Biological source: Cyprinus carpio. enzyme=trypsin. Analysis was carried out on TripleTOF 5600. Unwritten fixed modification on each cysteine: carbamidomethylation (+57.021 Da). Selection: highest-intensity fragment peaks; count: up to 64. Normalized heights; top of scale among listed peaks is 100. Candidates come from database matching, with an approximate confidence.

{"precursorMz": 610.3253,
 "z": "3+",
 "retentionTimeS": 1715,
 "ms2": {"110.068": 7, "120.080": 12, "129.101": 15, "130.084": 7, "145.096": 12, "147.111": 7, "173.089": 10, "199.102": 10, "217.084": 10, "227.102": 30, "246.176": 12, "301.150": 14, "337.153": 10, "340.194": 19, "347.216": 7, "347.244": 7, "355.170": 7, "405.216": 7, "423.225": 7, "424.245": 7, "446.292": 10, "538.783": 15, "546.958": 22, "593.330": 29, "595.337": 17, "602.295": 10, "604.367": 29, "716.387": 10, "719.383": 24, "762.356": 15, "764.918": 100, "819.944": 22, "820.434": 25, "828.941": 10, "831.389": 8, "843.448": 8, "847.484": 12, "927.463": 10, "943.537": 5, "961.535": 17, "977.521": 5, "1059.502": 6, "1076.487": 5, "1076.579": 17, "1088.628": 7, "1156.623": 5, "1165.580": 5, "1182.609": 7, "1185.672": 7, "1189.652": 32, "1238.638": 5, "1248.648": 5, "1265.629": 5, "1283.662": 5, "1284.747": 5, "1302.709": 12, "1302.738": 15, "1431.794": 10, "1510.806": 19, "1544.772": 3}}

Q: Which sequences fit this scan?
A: TAQPEIIDNKDGTVTVK, near certain, 99%

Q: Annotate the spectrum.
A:
* 129.101 = y1-H2O
* 130.084 = y1-NH3
* 145.096 = a2
* 147.111 = y1
* 227.102 = internal PE
* 246.176 = y2
* 301.150 = b3
* 424.245 = y8^2
* 446.292 = y4
* 538.783 = y10^2
* 604.367 = y6
* 716.387 = y13^2
* 719.383 = y7
* 764.918 = y14^2
* 819.944 = y15-H2O^2
* 820.434 = y15-NH3^2
* 828.941 = y15^2
* 847.484 = y8
* 943.537 = y9-H2O
* 961.535 = y9
* 1076.579 = y10
* 1189.652 = y11
* 1302.738 = y12
* 1431.794 = y13
* 1510.806 = y14-H2O

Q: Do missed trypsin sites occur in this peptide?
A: missed=1; after K10.

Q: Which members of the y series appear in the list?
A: y1, y2, y4, y6, y7, y8, y9, y10, y11, y12, y13, y14 and y15.

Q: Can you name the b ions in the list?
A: b3.